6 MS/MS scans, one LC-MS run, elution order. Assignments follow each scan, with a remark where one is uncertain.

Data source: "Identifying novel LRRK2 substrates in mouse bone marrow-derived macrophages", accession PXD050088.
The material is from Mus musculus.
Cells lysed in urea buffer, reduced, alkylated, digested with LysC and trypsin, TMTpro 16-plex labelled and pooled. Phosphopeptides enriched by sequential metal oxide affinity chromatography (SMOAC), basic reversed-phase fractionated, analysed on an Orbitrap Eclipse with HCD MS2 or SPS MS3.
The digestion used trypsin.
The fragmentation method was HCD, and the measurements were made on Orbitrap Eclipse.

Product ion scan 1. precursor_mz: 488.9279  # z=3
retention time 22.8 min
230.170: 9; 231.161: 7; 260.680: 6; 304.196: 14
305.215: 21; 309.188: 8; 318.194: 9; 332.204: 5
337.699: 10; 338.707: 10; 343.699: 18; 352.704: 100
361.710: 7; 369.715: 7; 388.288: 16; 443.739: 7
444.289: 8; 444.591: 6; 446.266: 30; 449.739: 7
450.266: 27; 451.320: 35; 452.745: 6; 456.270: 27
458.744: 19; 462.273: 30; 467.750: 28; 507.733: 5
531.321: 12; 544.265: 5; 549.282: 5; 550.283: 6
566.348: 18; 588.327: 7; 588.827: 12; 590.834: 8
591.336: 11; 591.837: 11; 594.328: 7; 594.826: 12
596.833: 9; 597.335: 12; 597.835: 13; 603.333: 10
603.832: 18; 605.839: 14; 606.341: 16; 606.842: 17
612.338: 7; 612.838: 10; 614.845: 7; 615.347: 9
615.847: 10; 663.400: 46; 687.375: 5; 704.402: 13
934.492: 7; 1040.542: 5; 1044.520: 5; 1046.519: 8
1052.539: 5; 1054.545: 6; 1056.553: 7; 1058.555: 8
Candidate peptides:
- (tmtpro)-RSSS(ph)PDK(tmtpro) 80%
- (tmtpro)-RSS(ph)SPDK(tmtpro) 15%
Observed mass: 1463.762 Da
Peak identities, taking the likeliest candidate:
- 352.704: b4-98^2+
- 663.400: y3
- 451.320: y1
- 456.270: parent-98^3+
- 305.215: cleaved tag
- 458.744: b6-98^2+
- 566.348: y2
- 704.402: b4-98
- 531.321: b2-17
- 318.194: b3^2+
- 309.188: b3-18^2+
- 231.161: b1^2+
- 507.733: b6^2+
- 332.204: y3^2+

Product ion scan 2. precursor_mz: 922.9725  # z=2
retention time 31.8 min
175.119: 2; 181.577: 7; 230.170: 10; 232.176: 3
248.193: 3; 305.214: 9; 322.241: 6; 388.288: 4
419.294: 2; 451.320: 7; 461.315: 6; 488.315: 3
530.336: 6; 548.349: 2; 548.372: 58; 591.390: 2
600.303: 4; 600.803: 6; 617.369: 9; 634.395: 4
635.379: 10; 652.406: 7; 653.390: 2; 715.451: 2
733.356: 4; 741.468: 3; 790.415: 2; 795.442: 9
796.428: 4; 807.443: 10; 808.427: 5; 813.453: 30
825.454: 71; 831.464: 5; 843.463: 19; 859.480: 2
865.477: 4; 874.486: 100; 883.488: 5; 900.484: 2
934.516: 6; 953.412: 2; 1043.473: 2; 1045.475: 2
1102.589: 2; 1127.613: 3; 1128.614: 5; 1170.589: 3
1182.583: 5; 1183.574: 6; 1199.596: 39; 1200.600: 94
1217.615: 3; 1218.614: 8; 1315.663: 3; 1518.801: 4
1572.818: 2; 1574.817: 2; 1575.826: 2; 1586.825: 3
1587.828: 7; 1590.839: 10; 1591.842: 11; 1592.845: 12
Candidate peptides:
- (tmtpro)-S(ph)RPADSPSDPK(tmtpro) 45%
- (tmtpro)-SRPADS(ph)PSDPK(tmtpro) 30%
- (tmtpro)-SRPADSPS(ph)DPK(tmtpro) 20%
Observed mass: 1843.930 Da
Peak identities, taking the likeliest candidate:
- 1200.600: y9-17
- 548.372: y2
- 1199.596: b9-98
- 813.453: b5-98
- 305.214: cleaved tag
- 451.320: y1
- 530.336: b2-98
- 600.803: y9-17^2+
- 934.516: y6
- 600.303: b9-98^2+
- 1217.615: y9
- 900.484: b6-98
- 1102.589: y8-18

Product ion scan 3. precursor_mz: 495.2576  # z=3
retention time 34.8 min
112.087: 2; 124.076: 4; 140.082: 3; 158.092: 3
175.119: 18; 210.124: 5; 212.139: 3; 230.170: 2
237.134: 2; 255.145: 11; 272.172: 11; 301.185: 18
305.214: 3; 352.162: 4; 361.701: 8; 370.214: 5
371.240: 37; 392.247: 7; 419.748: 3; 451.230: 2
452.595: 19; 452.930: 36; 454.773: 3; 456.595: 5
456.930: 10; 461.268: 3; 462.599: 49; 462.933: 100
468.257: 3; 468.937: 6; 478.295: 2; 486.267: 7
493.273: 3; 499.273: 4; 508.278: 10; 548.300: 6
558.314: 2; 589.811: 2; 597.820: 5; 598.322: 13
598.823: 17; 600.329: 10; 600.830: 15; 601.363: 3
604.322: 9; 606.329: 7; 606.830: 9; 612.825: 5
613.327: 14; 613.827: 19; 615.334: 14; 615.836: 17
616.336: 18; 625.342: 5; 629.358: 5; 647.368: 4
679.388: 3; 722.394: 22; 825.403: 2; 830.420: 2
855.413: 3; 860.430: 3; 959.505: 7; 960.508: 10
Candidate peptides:
- (tmtpro)-SS(ph)SVPRDVPR 60%
- (tmtpro)-SSS(ph)VPRDVPR 35%
Observed mass: 1482.751 Da
Peak identities, taking the likeliest candidate:
- 462.599: parent-98^3+
- 371.240: y3
- 722.394: y6-17
- 175.119: y1
- 255.145: y2-17
- 272.172: y2
- 508.278: b7-98^2+
- 361.701: y6-17^2+
- 392.247: b1
- 486.267: y4
- 548.300: b3-98
- 370.214: y6^2+
- 625.342: y5-17
- 647.368: b4-98
- 468.257: y4-18
- 461.268: b2-98
- 305.214: cleaved tag
- 419.748: y7^2+
- 158.092: y1-17
- 112.087: immonium R-17

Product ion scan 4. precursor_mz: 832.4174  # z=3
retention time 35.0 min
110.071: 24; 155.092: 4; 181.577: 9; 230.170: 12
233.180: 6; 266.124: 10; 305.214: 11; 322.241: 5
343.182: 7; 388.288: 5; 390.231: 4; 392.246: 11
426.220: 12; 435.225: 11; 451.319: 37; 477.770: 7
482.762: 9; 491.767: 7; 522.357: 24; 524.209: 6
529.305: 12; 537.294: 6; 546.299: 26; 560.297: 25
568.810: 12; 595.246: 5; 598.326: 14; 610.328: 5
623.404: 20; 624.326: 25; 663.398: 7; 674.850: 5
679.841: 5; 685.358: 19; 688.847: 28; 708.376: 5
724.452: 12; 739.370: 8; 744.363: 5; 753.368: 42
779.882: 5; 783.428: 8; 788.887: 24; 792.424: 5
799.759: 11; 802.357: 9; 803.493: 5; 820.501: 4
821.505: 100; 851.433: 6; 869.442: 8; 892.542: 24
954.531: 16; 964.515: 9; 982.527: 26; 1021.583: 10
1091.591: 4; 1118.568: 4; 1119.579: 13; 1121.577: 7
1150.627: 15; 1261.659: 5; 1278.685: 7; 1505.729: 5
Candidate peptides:
- (tmtpro)-SHSS(ph)PSLHQEEAPTTAK(tmtpro) 50%
- (tmtpro)-SHS(ph)SPSLHQEEAPTTAK(tmtpro) 50%
Observed mass: 2494.230 Da
Peak identities, taking the likeliest candidate:
- 821.505: y5
- 753.368: b11-98^2+
- 451.319: y1
- 688.847: b10-98^2+
- 982.527: b7-98
- 624.326: b9-98^2+
- 560.297: b8-98^2+
- 788.887: b12-98^2+
- 892.542: y6
- 522.357: y2
- 110.071: immonium H
- 623.404: y3
- 685.358: b4-98
- 1150.627: y8
- 598.326: b3-18
- 1119.579: b8-98
- 724.452: y4
- 529.305: b2
- 305.214: cleaved tag
- 799.759: parent-98^3+
- 392.246: b1
- 435.225: b6-98^2+
- 266.124: int. HQ
- 1021.583: y7
- 802.357: b11^2+
- 869.442: b6-98
- 491.767: b7-98^2+
- 1278.685: y9
- 343.182: b4-98^2+
- 524.209: int. HQEE
- 708.376: y10^2+
- 803.493: y5-18
- 1261.659: y9-17
- 1505.729: b11-98

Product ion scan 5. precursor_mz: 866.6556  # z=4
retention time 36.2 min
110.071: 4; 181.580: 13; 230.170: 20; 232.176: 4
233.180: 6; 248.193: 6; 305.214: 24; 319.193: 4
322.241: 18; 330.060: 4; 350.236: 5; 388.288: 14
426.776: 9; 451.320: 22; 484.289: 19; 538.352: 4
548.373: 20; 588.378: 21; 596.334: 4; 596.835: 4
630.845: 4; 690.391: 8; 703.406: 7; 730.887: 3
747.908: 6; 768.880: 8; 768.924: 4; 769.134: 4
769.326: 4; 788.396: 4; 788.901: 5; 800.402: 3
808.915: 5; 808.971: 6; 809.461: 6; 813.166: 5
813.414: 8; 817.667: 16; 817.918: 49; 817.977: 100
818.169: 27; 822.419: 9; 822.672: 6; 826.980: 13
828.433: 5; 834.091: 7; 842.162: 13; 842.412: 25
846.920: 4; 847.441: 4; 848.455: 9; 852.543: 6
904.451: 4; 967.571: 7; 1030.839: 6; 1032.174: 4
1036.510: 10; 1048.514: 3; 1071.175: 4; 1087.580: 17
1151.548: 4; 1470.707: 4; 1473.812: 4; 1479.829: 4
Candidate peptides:
- (tmtpro)-K(tmtpro)DDSHS(ph)AEDS(ph)EDEK(tmtpro)DDHK(tmtpro) 85%
- (tmtpro)-K(tmtpro)DDS(ph)HSAEDS(ph)EDEK(tmtpro)DDHK(tmtpro) 10%
Mods: a TMTpro tag on the N-terminus, a TMTpro tag on K1, phosphorylation on S6, phosphorylation on S10, a TMTpro tag on K14 and a TMTpro tag on K18
Formula: C113[13C]28H225N29[15N]8O58P2
Mass error: -1.1 ppm
Cleavages seen: 8 of 17
Observed mass: 3462.593 Da
Peak identities, taking the likeliest candidate:
- 842.412: parent-98^4+ iso1
- 305.214: cleaved tag
- 451.320: y1
- 588.378: y2
- 484.289: b3^2+
- 842.162: parent-98^4+
- 426.776: b2^2+
- 690.391: y6^2+
- 703.406: y3
- 967.571: b3
- 747.908: y7^2+
- 852.543: b2
- 788.901: b9-98^2+ iso1
- 110.071: immonium H
- 630.845: b6-98^2+
- 596.835: b5^2+ iso1
- 596.334: b5^2+
- 904.451: y10-98^2+
- 788.396: b9-98^2+
- 730.887: b8-98^2+

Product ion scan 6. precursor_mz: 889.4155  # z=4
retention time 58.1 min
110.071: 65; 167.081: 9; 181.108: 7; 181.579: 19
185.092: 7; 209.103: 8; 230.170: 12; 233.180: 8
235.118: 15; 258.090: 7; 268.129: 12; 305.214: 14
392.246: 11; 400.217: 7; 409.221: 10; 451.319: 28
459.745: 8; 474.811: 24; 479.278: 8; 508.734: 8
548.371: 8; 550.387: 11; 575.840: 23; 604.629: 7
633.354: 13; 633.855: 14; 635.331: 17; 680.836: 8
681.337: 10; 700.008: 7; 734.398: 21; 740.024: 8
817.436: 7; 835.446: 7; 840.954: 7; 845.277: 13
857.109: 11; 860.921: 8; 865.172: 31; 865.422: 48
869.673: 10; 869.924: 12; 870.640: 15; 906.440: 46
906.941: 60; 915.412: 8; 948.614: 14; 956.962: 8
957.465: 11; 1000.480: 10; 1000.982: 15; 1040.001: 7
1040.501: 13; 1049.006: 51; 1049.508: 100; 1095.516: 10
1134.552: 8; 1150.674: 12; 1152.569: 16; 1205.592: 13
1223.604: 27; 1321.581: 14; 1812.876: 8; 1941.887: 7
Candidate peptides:
- (tmtpro)-SSS(ph)SVTTSEAHPSTPC(cam)SSDDSDLERVK(tmtpro) 55%
- (tmtpro)-SSSS(ph)VTTSEAHPSTPC(cam)SSDDSDLERVK(tmtpro) 35%
Observed mass: 3553.633 Da
Peak identities, taking the likeliest candidate:
- 1049.508: y16^2+ iso1
- 110.071: immonium H
- 906.941: y13^2+ iso1
- 1049.006: y16^2+
- 906.440: y13^2+
- 451.319: y1
- 1223.604: b10-98
- 474.811: y5^2+
- 575.840: y7^2+
- 635.331: b4-98
- 1152.569: b9-98
- 235.118: int. HP
- 1000.982: y15^2+ iso1
- 948.614: y5
- 1321.581: b10
- 305.214: cleaved tag
- 633.855: y8^2+ iso1
- 1040.501: y16-17^2+
- 633.354: y8^2+
- 1150.674: y7
- 957.465: y14^2+ iso1
- 392.246: b1
- 550.387: y2
- 1000.480: y15^2+
- 681.337: b11-98^2+ iso1
- 167.081: int. PS-18
- 479.278: b2
- 209.103: int. AH
- 956.962: y14^2+
- 680.836: b11-98^2+
- 915.412: b6-18
- 258.090: int. PC(cam)
- 835.446: b6-98
- 1040.001: y16-18^2+
- 185.092: int. PS
- 181.108: int. AH-28
- 604.629: y13^3+